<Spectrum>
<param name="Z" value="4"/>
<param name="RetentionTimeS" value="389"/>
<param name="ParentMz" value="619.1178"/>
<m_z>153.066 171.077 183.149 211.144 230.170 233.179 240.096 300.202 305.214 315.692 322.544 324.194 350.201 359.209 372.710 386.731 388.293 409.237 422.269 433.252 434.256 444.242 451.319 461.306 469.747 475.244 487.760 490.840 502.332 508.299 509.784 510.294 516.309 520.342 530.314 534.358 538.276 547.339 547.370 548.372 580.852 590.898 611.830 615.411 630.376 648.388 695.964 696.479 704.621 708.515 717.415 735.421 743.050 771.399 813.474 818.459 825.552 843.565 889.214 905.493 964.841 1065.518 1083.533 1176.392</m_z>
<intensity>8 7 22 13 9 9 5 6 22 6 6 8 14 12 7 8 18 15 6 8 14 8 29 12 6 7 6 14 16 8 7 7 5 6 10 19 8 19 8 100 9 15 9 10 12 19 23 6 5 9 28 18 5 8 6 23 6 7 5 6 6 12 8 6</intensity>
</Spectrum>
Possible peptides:
1) [+304.2071]-ELTSTC[+57.0215]SPIISK[+304.2071]PK[+304.2071] (prob. 99%)
Mods: a TMTpro tag on the N-terminus, carbamidomethylation on C6, a TMTpro tag on K12 and a TMTpro tag on K14 | Molecular formula: C91[13C]21H192N20[15N]6O32S | Monoisotopic mass: 2472.4443 Da | Precursor mass error: -0.9 ppm | Share of listed intensity explained: 56% | Cleavages seen: 10 of 13 | Neutral mass: 2472.442 Da
Assigned peaks: 451.319 (y1); 548.372 (y2); 490.840 (y3(2+)); 534.358 (y4(2+)); 590.898 (y5(2+)); 695.964 (y7(2+)); 434.256 (b1); 547.339 (b2); 648.388 (b3); 735.421 (b4); 1083.533 (b7); 630.376 (b3-H2O); 717.415 (b4-H2O); 818.459 (b5-H2O); 1065.518 (b7-H2O); 183.149 (internal PI-CO); 211.144 (internal PI); 502.332 (internal SK[+304.2071]-H2O); 520.342 (internal SK[+304.2071]); 843.565 (internal PIISK[+304.2071]); 305.214 (tag ion)

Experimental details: The specimen is from Homo sapiens. Sample conditions: run type: fraction series; material: spinal cord tissue; extract: high-pH reversed-phase peptide fraction; fraction: 23. Digestion: trypsin. For these measurements the instrument was Orbitrap Astral and fragmentation was done by HCD.